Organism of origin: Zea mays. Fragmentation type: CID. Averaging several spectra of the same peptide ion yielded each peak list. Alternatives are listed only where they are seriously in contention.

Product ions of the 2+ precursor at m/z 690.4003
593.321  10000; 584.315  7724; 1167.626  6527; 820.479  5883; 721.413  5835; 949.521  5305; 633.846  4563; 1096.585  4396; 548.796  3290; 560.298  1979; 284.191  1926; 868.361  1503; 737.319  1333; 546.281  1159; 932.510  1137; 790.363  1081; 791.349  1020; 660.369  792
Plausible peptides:
#1 IVAFEVKPYSVK [high, 99%]
Mods: none
Calculated monoisotopic mass: 1378.7860 Da
Explained intensity: 88%
Bond coverage: 7 of 11
Fragment matches:
593.321  10000 <y5>; 584.315  7724 <y10^2+>; 1167.626  6527 <y10>; 820.479  5883 <y7>; 721.413  5835 <y6>; 949.521  5305 <y8>; 633.846  4563 <y11^2+>; 1096.585  4396 <y9>; 548.796  3290 <y9^2+>; 560.298  1979 <b5>; 284.191  1926 <b3>; 868.361  1503 <unassigned>; 737.319  1333 <unassigned>; 546.281  1159 <unassigned>; 932.510  1137 <unassigned>; 790.363  1081 <unassigned>; 791.349  1020 <unassigned>; 660.369  792 <unassigned>